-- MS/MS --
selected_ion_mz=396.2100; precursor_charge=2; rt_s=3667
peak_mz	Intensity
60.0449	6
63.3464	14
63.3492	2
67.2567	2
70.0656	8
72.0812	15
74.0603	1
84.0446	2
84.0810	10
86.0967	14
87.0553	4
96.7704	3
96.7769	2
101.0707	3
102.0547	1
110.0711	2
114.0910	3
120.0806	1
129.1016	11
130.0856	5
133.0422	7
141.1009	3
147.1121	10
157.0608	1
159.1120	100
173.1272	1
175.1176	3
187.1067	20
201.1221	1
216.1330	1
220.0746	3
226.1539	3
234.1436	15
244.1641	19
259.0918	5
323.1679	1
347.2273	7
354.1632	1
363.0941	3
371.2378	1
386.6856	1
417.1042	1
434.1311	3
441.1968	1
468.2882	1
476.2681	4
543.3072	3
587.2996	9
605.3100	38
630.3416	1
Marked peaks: 147.1121 -> y1 +K, 234.1436 -> y2 +S, 347.2273 -> y3 +L, 476.2681 -> y4 +E, 605.3100 -> y5 +E, 187.1067 -> b2 +SV, 129.1016 -> y1-H2O, 130.0856 -> y1-NH3, 216.1330 -> y2-H2O, 587.2996 -> y5-H2O, 60.0449 -> a1, 159.1120 -> a2, 173.1272 -> internal LS-CO, 201.1221 -> internal LS, 259.0918 -> internal EE, 72.0812 -> imm V, 84.0446 -> imm E-H2O, 84.0810 -> imm K-NH3, 86.0967 -> imm L/I, 102.0547 -> imm E
Candidate: SVEELSK (confidence 99%)
PTMs: none
Molecular formula: C33H58N8O14
Calculated mass: 790.4072 Da
Precursor mass error: -2.3 ppm
Share of listed intensity explained: 73%
Bonds covered: 5 of 6
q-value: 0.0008
Observed mass: 790.405 Da
Residues the ladder does not order: S1-V2
Another precursor seems to contribute: C(+57.02)SDALPK/2 at m/z 395.69, with 244.1641 -> y2, 363.0941 -> b3, 434.1311 -> b4, 543.3072 -> y5, 630.3416 -> y6

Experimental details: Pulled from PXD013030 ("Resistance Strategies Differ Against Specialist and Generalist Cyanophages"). Recorded for this sample: organism: Synechococcus; treatment: cyanophage infection. The enzyme used for digestion was trypsin. Acquisition: HCD on Q Exactive.